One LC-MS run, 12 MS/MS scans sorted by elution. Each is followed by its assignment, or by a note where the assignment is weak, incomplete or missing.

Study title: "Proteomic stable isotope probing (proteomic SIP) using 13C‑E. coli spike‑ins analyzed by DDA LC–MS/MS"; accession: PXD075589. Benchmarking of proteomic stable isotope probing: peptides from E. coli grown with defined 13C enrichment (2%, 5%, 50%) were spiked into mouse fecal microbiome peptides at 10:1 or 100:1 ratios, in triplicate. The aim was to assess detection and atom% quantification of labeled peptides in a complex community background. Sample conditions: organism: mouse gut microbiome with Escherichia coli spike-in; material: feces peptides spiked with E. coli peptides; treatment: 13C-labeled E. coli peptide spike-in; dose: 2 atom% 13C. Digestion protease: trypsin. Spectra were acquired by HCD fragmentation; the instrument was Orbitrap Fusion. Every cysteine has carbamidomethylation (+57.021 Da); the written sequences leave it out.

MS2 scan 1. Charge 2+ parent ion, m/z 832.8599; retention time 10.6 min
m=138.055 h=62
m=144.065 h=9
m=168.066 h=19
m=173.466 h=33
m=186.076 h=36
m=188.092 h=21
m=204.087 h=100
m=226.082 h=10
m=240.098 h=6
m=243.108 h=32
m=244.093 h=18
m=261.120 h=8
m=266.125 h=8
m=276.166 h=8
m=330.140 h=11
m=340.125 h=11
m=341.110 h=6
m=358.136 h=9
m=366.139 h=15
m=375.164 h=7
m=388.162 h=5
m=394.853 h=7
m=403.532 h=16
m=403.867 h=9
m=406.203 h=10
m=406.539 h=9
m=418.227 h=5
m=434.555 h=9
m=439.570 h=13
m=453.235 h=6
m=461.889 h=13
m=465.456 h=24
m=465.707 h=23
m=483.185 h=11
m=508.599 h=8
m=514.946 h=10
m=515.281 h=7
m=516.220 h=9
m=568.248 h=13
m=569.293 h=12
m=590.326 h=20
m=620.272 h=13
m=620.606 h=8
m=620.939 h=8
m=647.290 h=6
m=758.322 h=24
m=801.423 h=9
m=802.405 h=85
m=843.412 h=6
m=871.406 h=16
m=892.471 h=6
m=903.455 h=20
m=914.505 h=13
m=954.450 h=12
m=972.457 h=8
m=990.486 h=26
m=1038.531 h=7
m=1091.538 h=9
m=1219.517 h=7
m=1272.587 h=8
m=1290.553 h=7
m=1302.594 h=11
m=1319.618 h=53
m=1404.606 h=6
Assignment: YSHQGGQITCSANQN
Estimated confidence: 0.90
Precursor error: +2.6 ppm
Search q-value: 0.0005
Peptide ends: one end was not made by the enzyme
Peak identities:
261.120 → y2
375.164 → y3
388.162 → b3
516.220 → b4
758.322 → b7
871.406 → b8
972.457 → b9
1219.517 → b11
1290.553 → b12
1404.606 → b13
243.108 → y2-H2O
244.093 → y2-NH3
358.136 → y3-NH3
954.450 → b9-H2O
843.412 → a8

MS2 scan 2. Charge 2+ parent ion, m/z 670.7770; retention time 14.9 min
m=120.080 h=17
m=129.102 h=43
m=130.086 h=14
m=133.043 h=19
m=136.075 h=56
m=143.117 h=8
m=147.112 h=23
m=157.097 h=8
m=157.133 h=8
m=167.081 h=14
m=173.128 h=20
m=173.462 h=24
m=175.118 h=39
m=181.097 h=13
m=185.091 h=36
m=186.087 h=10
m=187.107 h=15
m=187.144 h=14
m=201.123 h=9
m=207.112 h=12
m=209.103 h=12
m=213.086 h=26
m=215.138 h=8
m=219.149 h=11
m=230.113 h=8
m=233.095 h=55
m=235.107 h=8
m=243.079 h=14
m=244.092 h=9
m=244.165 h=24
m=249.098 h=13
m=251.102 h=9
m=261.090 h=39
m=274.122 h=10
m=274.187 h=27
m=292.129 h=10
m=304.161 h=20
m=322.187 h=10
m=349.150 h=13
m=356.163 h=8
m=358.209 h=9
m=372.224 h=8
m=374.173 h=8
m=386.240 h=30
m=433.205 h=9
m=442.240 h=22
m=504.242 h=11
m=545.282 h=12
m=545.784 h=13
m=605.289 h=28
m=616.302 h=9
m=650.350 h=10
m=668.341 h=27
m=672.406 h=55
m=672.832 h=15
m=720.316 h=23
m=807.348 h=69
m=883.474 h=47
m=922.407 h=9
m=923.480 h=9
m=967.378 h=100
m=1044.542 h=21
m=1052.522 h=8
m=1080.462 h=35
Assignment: EMICSDTAEER
Estimated confidence: 0.75
Peak identities:
175.118 → y1
304.161 → y2
433.205 → y3
504.242 → y4
605.289 → y5
720.316 → y6
807.348 → y7
967.378 → y8
1080.462 → y9
261.090 → b2
374.173 → b3
243.079 → b2-H2O
356.163 → b3-H2O
233.095 → a2
133.043 → C(cam) immonium

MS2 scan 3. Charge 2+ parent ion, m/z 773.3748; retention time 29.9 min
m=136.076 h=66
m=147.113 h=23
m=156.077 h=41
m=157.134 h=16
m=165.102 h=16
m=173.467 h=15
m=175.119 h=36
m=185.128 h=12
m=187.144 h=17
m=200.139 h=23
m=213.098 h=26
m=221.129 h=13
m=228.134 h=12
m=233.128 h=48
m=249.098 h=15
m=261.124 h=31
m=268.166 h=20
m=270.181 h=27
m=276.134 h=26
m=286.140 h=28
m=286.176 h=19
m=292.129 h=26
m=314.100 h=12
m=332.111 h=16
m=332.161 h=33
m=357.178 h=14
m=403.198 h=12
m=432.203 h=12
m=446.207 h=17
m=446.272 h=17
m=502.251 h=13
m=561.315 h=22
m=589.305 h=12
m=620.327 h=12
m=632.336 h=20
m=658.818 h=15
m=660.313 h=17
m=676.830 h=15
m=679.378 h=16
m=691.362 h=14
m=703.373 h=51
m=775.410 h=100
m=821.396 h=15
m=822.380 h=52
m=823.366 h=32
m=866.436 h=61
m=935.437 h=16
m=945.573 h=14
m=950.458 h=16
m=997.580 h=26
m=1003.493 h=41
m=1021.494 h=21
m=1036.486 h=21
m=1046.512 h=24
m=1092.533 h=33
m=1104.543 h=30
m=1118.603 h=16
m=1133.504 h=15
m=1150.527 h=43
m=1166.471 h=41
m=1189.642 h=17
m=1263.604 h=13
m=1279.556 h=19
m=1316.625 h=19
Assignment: AGYFTHYAGEGTIR selected as M+3
Estimated confidence: 0.99
Peak identities:
175.119 → y1
446.272 → y4
632.336 → y6
703.373 → y7
866.436 → y8
1003.493 → y9
502.251 → y9^2
1104.543 → y10
292.129 → b3
136.076 → Y immonium

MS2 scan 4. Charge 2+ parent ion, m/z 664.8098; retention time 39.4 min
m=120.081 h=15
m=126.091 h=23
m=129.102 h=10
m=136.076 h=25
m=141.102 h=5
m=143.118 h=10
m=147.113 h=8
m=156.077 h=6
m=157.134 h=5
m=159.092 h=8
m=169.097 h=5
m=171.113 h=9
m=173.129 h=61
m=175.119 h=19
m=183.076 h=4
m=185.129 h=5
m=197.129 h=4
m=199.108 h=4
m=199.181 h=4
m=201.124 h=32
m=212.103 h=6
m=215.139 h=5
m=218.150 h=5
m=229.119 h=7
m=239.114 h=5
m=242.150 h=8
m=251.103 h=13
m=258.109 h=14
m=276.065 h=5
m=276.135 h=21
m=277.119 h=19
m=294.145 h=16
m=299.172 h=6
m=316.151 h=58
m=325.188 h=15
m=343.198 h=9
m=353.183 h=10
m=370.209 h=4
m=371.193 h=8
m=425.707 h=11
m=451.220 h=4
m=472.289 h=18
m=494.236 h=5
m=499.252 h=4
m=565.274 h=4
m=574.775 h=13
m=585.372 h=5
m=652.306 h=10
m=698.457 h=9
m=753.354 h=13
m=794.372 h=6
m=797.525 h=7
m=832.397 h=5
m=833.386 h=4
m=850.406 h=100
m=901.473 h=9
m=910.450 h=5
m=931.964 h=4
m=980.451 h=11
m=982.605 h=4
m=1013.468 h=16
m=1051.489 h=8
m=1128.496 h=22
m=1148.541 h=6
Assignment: SLDYPTSAFGDR
Estimated confidence: 0.99
Precursor error: +0.5 ppm
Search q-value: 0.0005
Peptide ends: one end was not made by the enzyme
Peak identities:
175.119 → y1
494.236 → y4
565.274 → y5
652.306 → y6
753.354 → y7
850.406 → y8
425.707 → y8^2
1013.468 → y9
1128.496 → y10
201.124 → b2
316.151 → b3
832.397 → y8-H2O
833.386 → y8-NH3
173.129 → a2
171.113 → internal PT-CO
199.108 → internal PT
229.119 → internal LD
276.135 → internal AFG
120.081 → F immonium
136.076 → Y immonium

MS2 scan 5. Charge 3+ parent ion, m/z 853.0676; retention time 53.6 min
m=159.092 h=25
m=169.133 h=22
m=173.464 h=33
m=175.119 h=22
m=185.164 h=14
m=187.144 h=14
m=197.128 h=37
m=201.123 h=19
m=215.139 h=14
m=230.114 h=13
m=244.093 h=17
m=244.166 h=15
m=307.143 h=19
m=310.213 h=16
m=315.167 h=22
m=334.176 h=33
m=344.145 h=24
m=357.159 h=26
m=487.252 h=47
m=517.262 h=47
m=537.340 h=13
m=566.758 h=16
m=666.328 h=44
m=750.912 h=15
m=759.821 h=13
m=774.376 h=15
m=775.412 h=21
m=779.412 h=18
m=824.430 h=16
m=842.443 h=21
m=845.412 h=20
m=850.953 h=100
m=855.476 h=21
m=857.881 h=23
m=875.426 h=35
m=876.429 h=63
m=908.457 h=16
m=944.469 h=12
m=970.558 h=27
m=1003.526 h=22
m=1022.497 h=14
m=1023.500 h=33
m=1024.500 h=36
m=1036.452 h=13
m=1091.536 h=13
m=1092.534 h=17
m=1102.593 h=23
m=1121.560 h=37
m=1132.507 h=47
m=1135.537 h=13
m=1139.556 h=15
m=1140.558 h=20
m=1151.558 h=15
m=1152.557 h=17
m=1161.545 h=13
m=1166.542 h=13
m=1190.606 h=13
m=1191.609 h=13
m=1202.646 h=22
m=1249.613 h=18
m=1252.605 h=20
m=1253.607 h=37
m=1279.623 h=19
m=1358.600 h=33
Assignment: TTWSAPVVPVCPEPTNCDAVEAR selected as M+1
Estimated confidence: 0.60
Peak identities:
175.119 → y1
1132.507 → y10
566.758 → y10^2
1358.600 → y12
759.821 → y13^2
857.881 → y15^2
842.443 → b8
824.430 → b8-H2O
159.092 → W immonium

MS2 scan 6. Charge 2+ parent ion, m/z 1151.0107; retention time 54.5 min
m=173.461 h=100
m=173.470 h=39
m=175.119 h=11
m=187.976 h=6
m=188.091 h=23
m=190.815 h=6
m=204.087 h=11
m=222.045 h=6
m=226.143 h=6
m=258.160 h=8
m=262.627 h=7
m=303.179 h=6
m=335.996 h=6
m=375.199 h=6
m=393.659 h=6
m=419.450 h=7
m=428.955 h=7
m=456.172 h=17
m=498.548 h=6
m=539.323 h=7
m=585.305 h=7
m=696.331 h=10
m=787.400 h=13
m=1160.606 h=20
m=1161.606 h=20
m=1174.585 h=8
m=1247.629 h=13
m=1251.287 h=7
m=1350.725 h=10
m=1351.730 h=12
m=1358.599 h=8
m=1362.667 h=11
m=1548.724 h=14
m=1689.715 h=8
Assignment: ETQDMFDADSPLYGQQVAER selected as M+1
Estimated confidence: 0.90
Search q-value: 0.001
Peak identities:
175.119 → y1
375.199 → y3
787.400 → y7
1160.606 → y10
1247.629 → y11
1362.667 → y12
1548.724 → y14
585.305 → y5-NH3
456.172 → b4-H2O
1161.606 → y10 M+1

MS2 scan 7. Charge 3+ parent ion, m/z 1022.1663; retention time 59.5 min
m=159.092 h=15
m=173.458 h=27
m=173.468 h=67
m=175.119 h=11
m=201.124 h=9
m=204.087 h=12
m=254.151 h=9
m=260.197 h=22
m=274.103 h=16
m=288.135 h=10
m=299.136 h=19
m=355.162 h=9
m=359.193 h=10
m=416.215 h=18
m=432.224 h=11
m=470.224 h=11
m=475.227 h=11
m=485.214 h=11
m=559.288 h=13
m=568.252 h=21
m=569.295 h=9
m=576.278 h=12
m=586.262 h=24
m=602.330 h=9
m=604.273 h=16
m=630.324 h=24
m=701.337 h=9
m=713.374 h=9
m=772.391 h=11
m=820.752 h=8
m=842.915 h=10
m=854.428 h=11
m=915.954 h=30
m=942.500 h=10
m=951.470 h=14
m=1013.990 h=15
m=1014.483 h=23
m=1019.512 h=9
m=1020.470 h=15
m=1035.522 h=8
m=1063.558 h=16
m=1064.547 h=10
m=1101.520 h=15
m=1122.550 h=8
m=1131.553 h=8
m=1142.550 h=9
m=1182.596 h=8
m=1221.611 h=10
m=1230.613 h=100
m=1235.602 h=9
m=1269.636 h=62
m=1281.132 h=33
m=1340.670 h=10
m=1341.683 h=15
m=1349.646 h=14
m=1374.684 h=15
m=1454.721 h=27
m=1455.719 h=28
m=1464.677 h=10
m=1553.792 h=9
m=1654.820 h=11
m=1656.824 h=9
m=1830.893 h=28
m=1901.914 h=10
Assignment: GASTWTPTGGFVAPGVIDNGDGTYRPNDIK selected as M+1
Estimated confidence: 0.90
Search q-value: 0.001
Peak identities:
260.197 → y2
1063.558 → y9
1235.602 → y11
1349.646 → y12
1464.677 → y13
1830.893 → y17
915.954 → y17^2
1901.914 → y18
951.470 → y18^2
1131.553 → y22^2
1230.613 → y24^2
1281.132 → y25^2
604.273 → b6
701.337 → b7
569.295 → y5-NH3
1122.550 → y22-H2O^2
1221.611 → y24-H2O^2
299.136 → b4-H2O
485.214 → b5-H2O
586.262 → b6-H2O
576.278 → a6
254.151 → internal PGV
274.103 → internal DGT
559.288 → internal PTGGFV
159.092 → W immonium

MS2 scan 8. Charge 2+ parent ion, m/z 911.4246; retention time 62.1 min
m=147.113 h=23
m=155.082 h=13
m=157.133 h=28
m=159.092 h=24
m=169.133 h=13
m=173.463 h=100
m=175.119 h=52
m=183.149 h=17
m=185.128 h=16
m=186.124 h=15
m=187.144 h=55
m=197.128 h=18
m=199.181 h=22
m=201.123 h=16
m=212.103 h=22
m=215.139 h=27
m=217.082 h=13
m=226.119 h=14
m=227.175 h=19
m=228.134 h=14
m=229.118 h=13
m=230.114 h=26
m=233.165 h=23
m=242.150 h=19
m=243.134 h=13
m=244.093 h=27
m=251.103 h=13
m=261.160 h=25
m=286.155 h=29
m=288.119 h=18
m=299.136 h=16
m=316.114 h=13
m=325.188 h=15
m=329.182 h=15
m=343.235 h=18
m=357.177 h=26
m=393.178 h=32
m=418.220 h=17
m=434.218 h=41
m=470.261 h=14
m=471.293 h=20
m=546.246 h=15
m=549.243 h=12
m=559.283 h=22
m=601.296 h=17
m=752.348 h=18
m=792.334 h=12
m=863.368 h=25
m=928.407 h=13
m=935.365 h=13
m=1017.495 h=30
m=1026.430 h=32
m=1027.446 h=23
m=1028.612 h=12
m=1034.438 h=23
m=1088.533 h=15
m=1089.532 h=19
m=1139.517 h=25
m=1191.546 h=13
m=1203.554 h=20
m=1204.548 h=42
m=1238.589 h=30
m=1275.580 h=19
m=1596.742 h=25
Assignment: VWFN(deam)ADAPVQFPNCR
Estimated confidence: 0.65
Other candidates: VWFNADAPVQ(deam)FPNCR, probability 0.05
Peak identities for the leading candidate:
175.119 → y1
546.246 → y4
1017.495 → y8
1088.533 → y9
1203.554 → y10
286.155 → b2
159.092 → W immonium
1089.532 → y9 M+1

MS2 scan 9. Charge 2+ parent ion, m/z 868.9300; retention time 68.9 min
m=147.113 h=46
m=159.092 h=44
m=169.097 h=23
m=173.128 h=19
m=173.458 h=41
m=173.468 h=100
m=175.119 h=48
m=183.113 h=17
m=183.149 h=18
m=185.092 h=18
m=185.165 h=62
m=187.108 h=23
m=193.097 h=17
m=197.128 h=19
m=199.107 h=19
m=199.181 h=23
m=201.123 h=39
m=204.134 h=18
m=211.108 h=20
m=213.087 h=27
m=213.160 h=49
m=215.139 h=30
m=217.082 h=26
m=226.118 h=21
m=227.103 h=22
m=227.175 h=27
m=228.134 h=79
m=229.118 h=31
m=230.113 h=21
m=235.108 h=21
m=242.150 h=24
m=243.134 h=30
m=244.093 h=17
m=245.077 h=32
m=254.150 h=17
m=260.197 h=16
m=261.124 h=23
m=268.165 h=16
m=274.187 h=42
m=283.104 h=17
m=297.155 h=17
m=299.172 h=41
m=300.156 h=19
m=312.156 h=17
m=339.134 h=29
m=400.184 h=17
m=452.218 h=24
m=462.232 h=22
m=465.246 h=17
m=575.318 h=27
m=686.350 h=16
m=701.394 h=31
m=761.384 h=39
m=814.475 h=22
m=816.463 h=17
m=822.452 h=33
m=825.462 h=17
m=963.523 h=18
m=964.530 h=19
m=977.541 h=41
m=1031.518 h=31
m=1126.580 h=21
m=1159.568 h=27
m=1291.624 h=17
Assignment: VQAFMNDLNQELWK selected as M+1
Estimated confidence: 0.60
Peak identities:
147.113 → y1
575.318 → y4
1159.568 → y9
228.134 → b2
299.172 → b3
686.350 → y5-NH3
211.108 → b2-NH3
159.092 → W immonium

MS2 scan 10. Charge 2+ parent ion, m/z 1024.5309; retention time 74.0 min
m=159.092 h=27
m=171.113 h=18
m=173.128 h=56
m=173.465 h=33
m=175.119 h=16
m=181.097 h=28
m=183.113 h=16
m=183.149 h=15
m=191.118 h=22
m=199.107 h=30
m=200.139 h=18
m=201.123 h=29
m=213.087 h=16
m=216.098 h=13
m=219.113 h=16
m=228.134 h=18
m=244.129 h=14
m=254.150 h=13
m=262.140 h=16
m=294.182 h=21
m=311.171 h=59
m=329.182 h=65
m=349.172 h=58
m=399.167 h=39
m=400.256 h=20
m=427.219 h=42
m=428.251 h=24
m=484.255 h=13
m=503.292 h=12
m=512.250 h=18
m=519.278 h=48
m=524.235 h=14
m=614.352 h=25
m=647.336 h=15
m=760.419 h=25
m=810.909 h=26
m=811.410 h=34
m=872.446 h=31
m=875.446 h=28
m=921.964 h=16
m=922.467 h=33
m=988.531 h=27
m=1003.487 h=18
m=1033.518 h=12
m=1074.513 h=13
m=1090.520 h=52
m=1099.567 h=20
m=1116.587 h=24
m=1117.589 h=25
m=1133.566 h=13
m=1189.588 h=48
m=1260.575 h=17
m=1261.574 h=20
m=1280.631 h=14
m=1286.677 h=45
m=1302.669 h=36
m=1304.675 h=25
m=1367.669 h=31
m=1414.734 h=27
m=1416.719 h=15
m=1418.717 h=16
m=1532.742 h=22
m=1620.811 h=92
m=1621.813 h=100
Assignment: LSQVPGVSFTEQEVADLTK
Estimated confidence: 0.90
Precursor error: -0.1 ppm
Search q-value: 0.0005
Peptide ends: one end was not made by the enzyme
Peak identities:
1133.566 → y10
1280.631 → y11
1367.669 → y12
1620.811 → y15
810.909 → y15^2
201.123 → b2
329.182 → b3
428.251 → b4
183.113 → b2-H2O
311.171 → b3-H2O
173.128 → a2
400.256 → a4
244.129 → internal GVS
254.150 → internal VPG
811.410 → y15^2 M+1
1621.813 → y15 M+1

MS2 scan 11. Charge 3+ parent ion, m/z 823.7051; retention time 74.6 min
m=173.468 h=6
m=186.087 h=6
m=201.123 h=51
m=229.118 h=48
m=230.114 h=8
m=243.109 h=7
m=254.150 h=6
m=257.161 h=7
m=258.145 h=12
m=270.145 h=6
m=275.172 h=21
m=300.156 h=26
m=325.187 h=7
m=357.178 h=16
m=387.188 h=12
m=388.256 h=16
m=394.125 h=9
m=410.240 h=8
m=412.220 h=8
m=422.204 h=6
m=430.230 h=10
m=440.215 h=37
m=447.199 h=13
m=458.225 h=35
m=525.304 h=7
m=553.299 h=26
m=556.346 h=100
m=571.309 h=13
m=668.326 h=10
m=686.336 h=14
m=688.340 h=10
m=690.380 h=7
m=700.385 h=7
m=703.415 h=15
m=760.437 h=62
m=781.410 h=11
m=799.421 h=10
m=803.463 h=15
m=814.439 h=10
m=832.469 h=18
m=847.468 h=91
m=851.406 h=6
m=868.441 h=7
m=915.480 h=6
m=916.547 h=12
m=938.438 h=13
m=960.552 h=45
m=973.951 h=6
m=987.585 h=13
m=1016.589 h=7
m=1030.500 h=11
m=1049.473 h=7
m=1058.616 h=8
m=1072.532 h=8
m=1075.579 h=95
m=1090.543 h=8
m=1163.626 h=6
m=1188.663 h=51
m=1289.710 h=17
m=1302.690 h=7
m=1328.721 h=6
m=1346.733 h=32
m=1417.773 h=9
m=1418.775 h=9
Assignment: YDDFFLSSTQAQQSYLQGFSH
Estimated confidence: 0.85
Precursor error: +0.6 ppm
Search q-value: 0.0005
Peptide ends: one end was not made by the enzyme
Peak identities:
243.109 → y2
447.199 → y4
688.340 → y6
851.406 → y7
938.438 → y8
394.125 → b3
1049.473 → y9-NH3

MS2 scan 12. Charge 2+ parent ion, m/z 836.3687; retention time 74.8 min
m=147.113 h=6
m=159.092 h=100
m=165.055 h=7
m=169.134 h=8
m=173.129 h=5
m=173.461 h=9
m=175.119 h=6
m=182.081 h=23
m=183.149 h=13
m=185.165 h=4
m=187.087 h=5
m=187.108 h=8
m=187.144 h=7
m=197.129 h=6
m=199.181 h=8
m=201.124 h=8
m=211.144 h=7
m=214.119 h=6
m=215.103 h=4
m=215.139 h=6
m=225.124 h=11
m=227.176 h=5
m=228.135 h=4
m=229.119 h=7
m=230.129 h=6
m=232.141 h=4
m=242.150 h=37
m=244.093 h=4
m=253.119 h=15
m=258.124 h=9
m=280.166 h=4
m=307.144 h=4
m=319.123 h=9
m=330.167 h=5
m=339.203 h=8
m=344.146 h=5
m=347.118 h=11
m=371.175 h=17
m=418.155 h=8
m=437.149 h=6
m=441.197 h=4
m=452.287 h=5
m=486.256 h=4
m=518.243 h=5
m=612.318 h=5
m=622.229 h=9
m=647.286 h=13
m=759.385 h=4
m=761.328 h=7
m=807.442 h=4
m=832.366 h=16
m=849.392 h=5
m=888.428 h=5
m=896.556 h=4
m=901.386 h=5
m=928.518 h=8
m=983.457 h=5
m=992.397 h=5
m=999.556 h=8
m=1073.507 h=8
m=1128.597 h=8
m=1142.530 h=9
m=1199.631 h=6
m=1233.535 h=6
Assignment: IQPICFENACWAY
Estimated confidence: 0.99
Precursor error: +0.4 ppm
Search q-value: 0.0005
Peptide ends: one end was not made by the enzyme
Peak identities:
182.081 → y1
253.119 → y2
242.150 → b2
339.203 → b3
452.287 → b4
612.318 → b5
759.385 → b6
888.428 → b7
1073.507 → b9
1233.535 → b10
225.124 → b2-NH3
371.175 → internal PIC
418.155 → internal ACW
437.149 → internal CFE
518.243 → internal PICF
647.286 → internal PICFE
761.328 → internal PICFEN
159.092 → W immonium